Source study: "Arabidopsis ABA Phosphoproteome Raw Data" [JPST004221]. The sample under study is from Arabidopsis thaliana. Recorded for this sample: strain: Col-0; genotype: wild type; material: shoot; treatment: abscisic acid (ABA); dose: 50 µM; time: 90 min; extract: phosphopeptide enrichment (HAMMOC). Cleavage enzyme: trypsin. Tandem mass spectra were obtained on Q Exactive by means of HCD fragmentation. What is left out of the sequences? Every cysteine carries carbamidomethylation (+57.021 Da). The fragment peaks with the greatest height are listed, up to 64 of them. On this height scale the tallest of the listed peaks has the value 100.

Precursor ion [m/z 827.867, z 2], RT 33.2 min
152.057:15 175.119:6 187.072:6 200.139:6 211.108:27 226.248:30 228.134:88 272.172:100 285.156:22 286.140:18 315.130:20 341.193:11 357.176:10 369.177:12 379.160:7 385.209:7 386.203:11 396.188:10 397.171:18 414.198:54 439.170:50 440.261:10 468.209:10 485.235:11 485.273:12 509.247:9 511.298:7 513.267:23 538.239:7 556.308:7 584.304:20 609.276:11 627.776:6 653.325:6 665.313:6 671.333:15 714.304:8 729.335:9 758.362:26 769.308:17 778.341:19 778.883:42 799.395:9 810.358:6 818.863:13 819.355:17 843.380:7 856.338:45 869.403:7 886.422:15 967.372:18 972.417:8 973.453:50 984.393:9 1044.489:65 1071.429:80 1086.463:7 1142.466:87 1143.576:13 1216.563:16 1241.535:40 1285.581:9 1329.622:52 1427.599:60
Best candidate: VQGEVASQSCAVS[+79.9663]PR 99%
Mods: phosphorylation on S13; Formula: C63H108N21O27PS; Theoretical neutral mass: 1653.7182 Da; Intensity explained: 88%; Bonds covered: 13 of 14; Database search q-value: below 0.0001; Precursor neutral mass: 1653.719 Da
Assigned peaks:
152.057 15 ?
175.119 6 y1+
187.072 6 GE internal
200.139 6 a2+
211.108 27 b2-NH3+
226.248 30 ?
228.134 88 b2+
272.172 100 y2+
285.156 22 b3+
286.140 18 GEV internal
315.130 20 QGE internal
341.193 11 y3-H3PO4+
357.176 10 GEVA internal
369.177 12 ?
379.160 7 ?
385.209 7 ?
386.203 11 a4+
396.188 10 b4-H2O+
397.171 18 b4-NH3+
414.198 54 b4+
439.170 50 y3+
440.261 10 y4-H3PO4+
468.209 10 ?
485.235 11 ?
485.273 12 a5+
509.247 9 ?
511.298 7 y5-H3PO4+
513.267 23 b5+
538.239 7 y4+
556.308 7 a6+
584.304 20 b6+
609.276 11 y5+
627.776 6 ?
653.325 6 b7-H2O+
665.313 6 y13-H3PO4++
671.333 15 b7+
714.304 8 y13++
729.335 9 ?
758.362 26 y7-H3PO4+
769.308 17 y6+
778.341 19 ?
778.883 42 p-H3PO4++
799.395 9 b8+
810.358 6 ?
818.863 13 p-H2O++
819.355 17 p-NH3++
843.380 7 ?
856.338 45 y7+
869.403 7 b9-NH3+
886.422 15 b9+
967.372 18 y8-NH3+
972.417 8 ?
973.453 50 y9-H3PO4+
984.393 9 y8+
1044.489 65 y10-H3PO4+
1071.429 80 y9+
1086.463 7 ?
1142.466 87 y10+
1143.576 13 ?
1216.563 16 b12+
1241.535 40 y11+
1285.581 9 b13-H3PO4+
1329.622 52 y13-H3PO4+
1427.599 60 y13+